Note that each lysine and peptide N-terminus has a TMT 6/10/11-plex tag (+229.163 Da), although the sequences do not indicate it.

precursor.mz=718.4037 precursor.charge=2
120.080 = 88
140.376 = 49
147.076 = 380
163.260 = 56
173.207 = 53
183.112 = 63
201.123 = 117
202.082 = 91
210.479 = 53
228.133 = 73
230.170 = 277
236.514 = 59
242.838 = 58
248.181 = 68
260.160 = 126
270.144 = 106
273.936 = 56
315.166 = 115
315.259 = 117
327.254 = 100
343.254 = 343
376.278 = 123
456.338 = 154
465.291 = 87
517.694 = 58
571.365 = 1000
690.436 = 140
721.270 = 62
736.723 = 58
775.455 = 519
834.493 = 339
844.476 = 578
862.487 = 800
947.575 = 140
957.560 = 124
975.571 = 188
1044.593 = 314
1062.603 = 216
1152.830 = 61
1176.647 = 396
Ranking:
* LLDFGSLSNLQ: secure, 99%
Mods: only the fixed ones | Molecular formula: C62[13C]4H107N14[15N]O20 | Monoisotopic mass: 1434.7921 Da | Error: +0.5 ppm | Backbone bonds with an ion: 9 of 10 | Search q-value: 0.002 | Termini: one end was not made by the enzyme | Residues whose order the peaks leave open: F4-G5
Explained peaks:
- y1, 147.076
- y2, 260.160
- b1, 343.254
- b2, 456.338
- b3, 571.365
- b5, 775.455
- b6, 862.487
- b7, 975.571
- b8, 1062.603
- b9, 1176.647
- b6-18, 844.476
- b7-18, 957.560
- b8-18, 1044.593
- a1, 315.259
- a6, 834.493
- a7, 947.575
- int. SL-18, 183.112
- int. SL, 201.123
- int. SN, 202.082
- int. NL, 228.133
- int. LSN, 315.166
- imm(F), 120.080
- intact tag, 230.170

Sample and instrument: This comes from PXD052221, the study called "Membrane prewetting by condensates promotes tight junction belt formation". Sampled organism(s): Canis lupus familiaris. Conditions of this sample: strain: MDCK-II. Digestion was done with trypsin. Instrument | Orbitrap Fusion Lumos.